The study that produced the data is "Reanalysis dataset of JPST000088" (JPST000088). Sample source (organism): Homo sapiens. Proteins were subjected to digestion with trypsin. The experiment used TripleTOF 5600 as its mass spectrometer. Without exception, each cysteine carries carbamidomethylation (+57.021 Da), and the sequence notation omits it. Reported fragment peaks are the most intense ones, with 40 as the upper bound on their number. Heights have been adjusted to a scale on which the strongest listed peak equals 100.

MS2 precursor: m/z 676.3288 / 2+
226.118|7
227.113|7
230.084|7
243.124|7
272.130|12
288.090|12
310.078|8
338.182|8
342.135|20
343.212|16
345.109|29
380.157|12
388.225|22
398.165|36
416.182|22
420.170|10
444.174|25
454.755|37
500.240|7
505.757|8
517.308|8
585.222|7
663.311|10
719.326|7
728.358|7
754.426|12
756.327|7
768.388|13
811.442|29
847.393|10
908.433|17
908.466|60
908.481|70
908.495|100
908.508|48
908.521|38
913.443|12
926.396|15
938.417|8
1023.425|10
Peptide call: DGDGVPGGGPLSPAR
Reliability: 0.90
Modified residues: none
Precursor error: -7.2 ppm
Backbone bonds with an ion: 6 of 14
Species: Homo sapiens
Measured neutral mass: 1350.643 Da
Fragment matches: 288.090 = b3, 343.212 = y3, 345.109 = b4, 416.182 = a5, 444.174 = b5, 454.755 = y10++, 754.426 = y8, 811.442 = y9, 908.495 = y10